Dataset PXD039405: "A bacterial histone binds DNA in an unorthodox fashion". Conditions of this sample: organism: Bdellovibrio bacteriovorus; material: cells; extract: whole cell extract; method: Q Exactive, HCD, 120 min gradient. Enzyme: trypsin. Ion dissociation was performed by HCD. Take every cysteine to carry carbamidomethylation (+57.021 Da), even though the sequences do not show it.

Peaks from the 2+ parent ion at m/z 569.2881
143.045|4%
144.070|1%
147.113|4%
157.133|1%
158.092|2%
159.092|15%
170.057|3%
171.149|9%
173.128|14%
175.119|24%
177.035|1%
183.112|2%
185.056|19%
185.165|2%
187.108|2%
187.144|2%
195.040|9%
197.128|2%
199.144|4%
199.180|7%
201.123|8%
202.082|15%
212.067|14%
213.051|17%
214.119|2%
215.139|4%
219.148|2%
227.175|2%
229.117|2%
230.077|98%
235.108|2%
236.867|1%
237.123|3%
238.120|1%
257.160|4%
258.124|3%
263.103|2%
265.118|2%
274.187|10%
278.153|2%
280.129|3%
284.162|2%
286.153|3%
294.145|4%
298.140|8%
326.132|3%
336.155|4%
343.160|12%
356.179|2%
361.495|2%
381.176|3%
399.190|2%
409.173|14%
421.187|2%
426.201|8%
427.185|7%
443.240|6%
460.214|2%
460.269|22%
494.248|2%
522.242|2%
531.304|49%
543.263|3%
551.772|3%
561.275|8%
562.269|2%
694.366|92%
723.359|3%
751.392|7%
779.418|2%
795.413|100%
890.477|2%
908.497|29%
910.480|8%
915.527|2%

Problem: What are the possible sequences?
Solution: DNLTYAWVR 99%

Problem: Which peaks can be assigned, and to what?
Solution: y6 at 795.413 | b2 at 230.077 | y5 at 694.366 | y4 at 531.304 | y7 at 908.497 | y1 at 175.119 | y3 at 460.269 | b2-17 at 213.051 | a2 at 202.082 | imm W at 159.092 | b2-18 at 212.067 | b3 at 343.160 | y2 at 274.187 | b4-18 at 426.201 | b4-17 at 427.185 | y3-17 at 443.240 | y2-17 at 257.160 | internal LT at 215.139 | internal TYA at 336.155 | internal AW at 258.124 | b3-17 at 326.132 | internal TY-28 at 237.123 | internal WV at 286.153 | internal LT-28 at 187.144 | internal TY at 265.118 | y1-17 at 158.092 | internal LT-18 at 197.128 | internal YAW at 421.187 | internal YA at 235.108

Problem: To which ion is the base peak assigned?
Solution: The signal at m/z 795.413 corresponds to y6, namely the last 6 residues (TYAWVR), charge 1+.

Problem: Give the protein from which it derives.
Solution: Outer membrane lipoprotein-sorting protein (B9G79_03570, A0A1Z3N5E8, Bdellovibrio bacteriovorus), residues 143 to 151.

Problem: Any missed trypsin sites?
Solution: Zero.